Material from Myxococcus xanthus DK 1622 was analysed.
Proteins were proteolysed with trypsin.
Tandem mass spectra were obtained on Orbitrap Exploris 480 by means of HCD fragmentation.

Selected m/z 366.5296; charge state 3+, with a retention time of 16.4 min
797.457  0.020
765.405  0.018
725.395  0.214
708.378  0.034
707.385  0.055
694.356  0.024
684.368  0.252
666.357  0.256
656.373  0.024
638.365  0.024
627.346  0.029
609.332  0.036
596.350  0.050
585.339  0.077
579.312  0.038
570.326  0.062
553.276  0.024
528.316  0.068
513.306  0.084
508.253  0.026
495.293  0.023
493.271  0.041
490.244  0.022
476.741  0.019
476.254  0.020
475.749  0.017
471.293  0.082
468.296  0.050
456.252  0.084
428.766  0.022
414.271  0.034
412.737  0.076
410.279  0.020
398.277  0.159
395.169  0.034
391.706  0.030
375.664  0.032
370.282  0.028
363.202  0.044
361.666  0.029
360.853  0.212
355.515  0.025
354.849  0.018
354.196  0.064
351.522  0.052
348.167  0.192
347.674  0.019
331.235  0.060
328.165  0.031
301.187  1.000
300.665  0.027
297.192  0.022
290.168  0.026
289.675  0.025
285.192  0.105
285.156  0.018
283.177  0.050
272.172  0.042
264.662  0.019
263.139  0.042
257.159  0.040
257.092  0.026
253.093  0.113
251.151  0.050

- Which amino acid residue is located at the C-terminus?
  K = lysine.

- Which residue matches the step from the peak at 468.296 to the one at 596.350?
  Here the gap is 128.054, a match for glutamine (Q) with its residue mass of 128.059.

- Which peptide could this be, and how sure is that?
  WSVEQHLAK (confidence 0.99)

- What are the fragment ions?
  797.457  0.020 [?]
765.405  0.018 [?]
725.395  0.214 [y6]
708.378  0.034 [y6-17]
707.385  0.055 [y6-18]
694.356  0.024 [?]
684.368  0.252 [?]
666.357  0.256 [?]
656.373  0.024 [?]
638.365  0.024 [?]
627.346  0.029 [?]
609.332  0.036 [?]
596.350  0.050 [y5]
585.339  0.077 [?]
579.312  0.038 [?]
570.326  0.062 [?]
553.276  0.024 [?]
528.316  0.068 [?]
513.306  0.084 [?]
508.253  0.026 [int(EQHL)]
495.293  0.023 [?]
493.271  0.041 [?]
490.244  0.022 [?]
476.741  0.019 [?]
476.254  0.020 [?]
475.749  0.017 [?]
471.293  0.082 [?]
468.296  0.050 [y4]
456.252  0.084 [y8^2]
428.766  0.022 [?]
414.271  0.034 [?]
412.737  0.076 [y7^2]
410.279  0.020 [?]
398.277  0.159 [?]
395.169  0.034 [int(EQH)]
391.706  0.030 [?]
375.664  0.032 [b6-17^2]
370.282  0.028 [?]
363.202  0.044 [y6^2]
361.666  0.029 [?]
360.853  0.212 [parent-17^3]
355.515  0.025 [?]
354.849  0.018 [?]
354.196  0.064 [y6-18^2]
351.522  0.052 [?]
348.167  0.192 [?]
347.674  0.019 [?]
331.235  0.060 [y3]
328.165  0.031 [?]
301.187  1.000 [?]
300.665  0.027 [?]
297.192  0.022 [?]
290.168  0.026 [y5-17^2]
289.675  0.025 [?]
285.192  0.105 [?]
285.156  0.018 [?]
283.177  0.050 [?]
272.172  0.042 [?]
264.662  0.019 [?]
263.139  0.042 [?]
257.159  0.040 [?]
257.092  0.026 [?]
253.093  0.113 [?]
251.151  0.050 [?]

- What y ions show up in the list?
  y3, y4, y5, y6, y7 and y8.